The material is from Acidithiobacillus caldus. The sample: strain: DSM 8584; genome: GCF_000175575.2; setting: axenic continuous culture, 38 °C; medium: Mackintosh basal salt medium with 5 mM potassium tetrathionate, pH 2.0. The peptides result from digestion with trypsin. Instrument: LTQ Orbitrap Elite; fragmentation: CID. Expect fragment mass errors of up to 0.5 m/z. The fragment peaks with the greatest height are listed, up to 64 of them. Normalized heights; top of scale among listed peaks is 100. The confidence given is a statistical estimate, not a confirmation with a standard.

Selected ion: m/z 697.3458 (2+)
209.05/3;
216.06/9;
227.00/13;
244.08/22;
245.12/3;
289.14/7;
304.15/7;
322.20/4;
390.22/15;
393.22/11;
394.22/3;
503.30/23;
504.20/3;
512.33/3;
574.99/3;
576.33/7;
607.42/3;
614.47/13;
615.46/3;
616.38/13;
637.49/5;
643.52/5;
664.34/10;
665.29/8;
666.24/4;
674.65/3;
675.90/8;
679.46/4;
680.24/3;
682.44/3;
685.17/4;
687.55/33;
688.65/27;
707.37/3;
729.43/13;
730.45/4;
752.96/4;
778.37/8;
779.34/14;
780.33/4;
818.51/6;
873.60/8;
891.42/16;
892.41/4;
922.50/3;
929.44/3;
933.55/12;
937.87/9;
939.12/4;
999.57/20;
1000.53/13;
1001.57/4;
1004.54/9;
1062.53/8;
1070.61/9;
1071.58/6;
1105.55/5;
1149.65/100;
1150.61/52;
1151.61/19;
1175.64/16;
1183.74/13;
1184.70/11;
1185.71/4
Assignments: y3 = 289.14, a3 = 304.15, y4 = 390.22, y5 = 503.30, y5 iso1 = 504.20, b5 = 576.33, y6 = 616.38, y7 = 687.55, b6 = 707.37, b7 = 778.37, y8 = 818.51, b8 = 891.42, b8 iso1 = 892.41, y9 = 933.55, b9 = 1004.54, y10 = 1062.53, b10 = 1105.55, y11 = 1175.64
Likeliest peptide: AM(+15.99)LEDMAILTGGR
Estimated confidence: 99%
Modified residues: oxidation on M2
Theoretical neutral mass: 1392.6741 Da
Matched intensity: 28%
Bonds covered: 9 of 12
Organism: Acidithiobacillus caldus
Observed mass: 1392.677 Da